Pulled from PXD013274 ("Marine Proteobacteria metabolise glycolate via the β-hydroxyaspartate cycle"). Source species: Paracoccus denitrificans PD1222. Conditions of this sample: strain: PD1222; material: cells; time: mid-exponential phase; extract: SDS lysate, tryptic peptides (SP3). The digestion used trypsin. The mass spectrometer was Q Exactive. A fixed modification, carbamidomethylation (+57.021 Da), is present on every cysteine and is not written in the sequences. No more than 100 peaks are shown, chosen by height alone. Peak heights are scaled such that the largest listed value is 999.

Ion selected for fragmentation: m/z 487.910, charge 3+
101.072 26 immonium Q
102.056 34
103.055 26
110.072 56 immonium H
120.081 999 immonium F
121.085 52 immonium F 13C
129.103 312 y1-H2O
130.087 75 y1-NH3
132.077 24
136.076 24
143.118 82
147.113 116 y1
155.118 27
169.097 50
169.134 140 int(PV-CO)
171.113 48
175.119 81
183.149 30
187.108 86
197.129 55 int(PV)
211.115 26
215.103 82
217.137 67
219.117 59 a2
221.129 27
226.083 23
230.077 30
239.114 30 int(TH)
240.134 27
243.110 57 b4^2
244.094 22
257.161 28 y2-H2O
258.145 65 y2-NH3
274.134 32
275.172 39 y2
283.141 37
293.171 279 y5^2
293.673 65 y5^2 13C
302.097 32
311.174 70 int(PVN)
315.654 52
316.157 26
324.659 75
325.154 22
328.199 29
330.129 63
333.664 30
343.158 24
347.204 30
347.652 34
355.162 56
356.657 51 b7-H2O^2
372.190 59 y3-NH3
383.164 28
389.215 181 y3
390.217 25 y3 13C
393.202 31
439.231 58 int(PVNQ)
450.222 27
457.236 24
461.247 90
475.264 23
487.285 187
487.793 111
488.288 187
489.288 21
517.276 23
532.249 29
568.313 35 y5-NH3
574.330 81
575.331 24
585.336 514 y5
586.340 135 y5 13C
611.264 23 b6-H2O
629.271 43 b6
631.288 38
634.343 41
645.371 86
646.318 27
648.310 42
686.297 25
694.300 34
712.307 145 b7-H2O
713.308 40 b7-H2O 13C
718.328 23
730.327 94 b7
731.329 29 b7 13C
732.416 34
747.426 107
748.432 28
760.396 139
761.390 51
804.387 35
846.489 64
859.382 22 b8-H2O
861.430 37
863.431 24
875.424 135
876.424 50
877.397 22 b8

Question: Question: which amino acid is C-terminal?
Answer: Lysine (K).

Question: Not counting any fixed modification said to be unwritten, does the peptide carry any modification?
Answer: Reportable modification: yes; oxidation on M1.

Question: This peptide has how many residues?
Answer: Length: 13 residues.

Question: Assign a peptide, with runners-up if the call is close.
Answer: M[+15.9949]VTHGSTFPVNQK - 99%
Looks chimeric with: VDDALNATR [z=2] - 175.119 y1, 215.103 b2, 330.129 b3, 347.204 y3, 461.247 y4, 574.330 y5, 645.371 y6, 760.396 y7, 875.424 y8